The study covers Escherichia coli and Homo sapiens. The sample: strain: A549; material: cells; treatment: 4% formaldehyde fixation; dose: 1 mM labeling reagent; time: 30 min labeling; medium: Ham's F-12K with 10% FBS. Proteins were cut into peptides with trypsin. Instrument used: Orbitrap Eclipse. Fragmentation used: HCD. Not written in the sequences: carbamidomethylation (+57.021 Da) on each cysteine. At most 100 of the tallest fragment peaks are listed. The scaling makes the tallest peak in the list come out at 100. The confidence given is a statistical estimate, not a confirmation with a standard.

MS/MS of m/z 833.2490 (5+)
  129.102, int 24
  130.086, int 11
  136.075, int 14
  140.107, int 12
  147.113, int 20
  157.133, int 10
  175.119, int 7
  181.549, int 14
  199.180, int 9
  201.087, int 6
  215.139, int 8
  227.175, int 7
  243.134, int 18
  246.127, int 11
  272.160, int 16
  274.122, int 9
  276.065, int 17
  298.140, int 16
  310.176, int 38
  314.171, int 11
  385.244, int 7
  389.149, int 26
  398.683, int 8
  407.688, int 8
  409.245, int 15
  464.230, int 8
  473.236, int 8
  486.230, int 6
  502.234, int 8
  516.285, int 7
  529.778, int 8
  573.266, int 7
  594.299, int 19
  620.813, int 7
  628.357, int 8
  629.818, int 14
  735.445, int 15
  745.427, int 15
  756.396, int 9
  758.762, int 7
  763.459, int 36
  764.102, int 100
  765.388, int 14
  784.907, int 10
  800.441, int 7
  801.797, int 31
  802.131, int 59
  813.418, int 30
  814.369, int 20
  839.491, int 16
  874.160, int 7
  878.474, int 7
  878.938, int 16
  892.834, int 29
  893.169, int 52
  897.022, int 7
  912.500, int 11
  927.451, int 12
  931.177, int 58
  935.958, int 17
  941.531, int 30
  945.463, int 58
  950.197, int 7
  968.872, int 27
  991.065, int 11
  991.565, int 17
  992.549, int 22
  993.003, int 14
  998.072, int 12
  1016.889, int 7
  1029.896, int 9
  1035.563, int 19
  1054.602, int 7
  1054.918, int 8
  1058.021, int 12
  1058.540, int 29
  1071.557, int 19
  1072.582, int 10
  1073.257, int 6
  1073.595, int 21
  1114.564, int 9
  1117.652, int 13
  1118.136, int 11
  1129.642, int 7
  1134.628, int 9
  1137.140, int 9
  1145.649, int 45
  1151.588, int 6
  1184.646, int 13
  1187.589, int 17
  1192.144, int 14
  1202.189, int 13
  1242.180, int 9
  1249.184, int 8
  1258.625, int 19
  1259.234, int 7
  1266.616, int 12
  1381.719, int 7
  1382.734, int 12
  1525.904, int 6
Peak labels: y1 +K at 147.11; y2 +Y at 310.18; y3 +V at 409.25; y12 at 1525.90; y12^2 at 763.46; y16^2 at 998.07; y19^2 +PPT at 1145.65; y19^3 at 764.10; y20^2 +L at 1202.19; y20^3 at 801.80; y21^3 +I at 839.49; y22^3 +C at 892.83; y23^3 +D at 931.18; y24^3 +L at 968.87; y25^3 +A at 992.55; y26^3 +E at 1035.56; y27^3 +L at 1073.26; b5 at 486.23; b6 +S at 573.27; b10 at 945.46; b10^2 at 473.24; b11 +L at 1058.54; b11^2 at 529.78; b12 +E at 1187.59; b12^2 at 594.30; b13 +A at 1258.63; b13^2 at 629.82; y1-H2O at 129.10; y1-NH3 at 130.09; y19-NH3^2 at 1137.14; b9-H2O at 814.37; b9-H2O^2 at 407.69; b10-H2O at 927.45; b10-H2O^2 at 464.23; b13-H2O^2 at 620.81; int LL-CO at 199.18; int EA at 201.09; int TL at 215.14; int LL at 227.18; int LE at 243.13; int CI-CO at 246.13; int CI at 274.12; int DC at 276.07; int LEA at 314.17; int LDC at 389.15; int LDCI at 502.23; imm Y at 136.08; y20^3+i at 802.13; y22^3+i at 893.17; y27^3+i at 1073.60
First choice: KDGNASGTTLLEALDCILPPTRPTDK[Propionyl]PLRLPLQDVYK (40%) / another sequence or form (60%)
Precursor neutral mass: 4161.209 Da